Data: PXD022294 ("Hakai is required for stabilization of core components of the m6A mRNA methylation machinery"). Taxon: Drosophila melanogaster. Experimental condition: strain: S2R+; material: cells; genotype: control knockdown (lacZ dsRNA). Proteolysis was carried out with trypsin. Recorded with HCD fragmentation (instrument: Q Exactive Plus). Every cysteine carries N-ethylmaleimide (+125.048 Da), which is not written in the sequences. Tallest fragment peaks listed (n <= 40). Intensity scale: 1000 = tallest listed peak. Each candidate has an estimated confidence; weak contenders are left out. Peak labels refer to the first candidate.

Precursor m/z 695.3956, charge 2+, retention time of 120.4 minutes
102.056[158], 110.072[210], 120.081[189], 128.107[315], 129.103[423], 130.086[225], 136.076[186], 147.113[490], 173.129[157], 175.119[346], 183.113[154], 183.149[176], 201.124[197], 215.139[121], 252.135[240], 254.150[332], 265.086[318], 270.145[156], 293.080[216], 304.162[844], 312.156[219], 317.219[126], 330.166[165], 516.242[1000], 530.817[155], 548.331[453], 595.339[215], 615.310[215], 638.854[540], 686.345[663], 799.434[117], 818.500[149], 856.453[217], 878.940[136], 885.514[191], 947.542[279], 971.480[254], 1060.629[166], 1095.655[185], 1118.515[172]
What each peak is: y1 +K (147.113), y7 (818.500), y8 +E (947.542), y9 +L (1060.629), y9++ (530.817), y10++ +E (595.339), y11++ +S (638.854), b2 +IS (201.124), b3 +E (330.166), y1-H2O (129.103), y1-NH3 (130.086), b2-H2O (183.113), b3-H2O (312.156), a2 (173.129), E immonium (102.056)
Top hit: ISELEEKLSTLK, 0.99
Mods: none
Elemental formula: C61H108N14O22
Calculated monoisotopic mass: 1388.7763 Da
Mass error: +0.3 ppm
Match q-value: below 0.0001
Protein: Kinesin-like kinetochore motor protein CENP-meta (cmet, Q9NCG0)
Position in protein: 581-592
Taxon: Drosophila melanogaster
Neutral mass: 1388.777 Da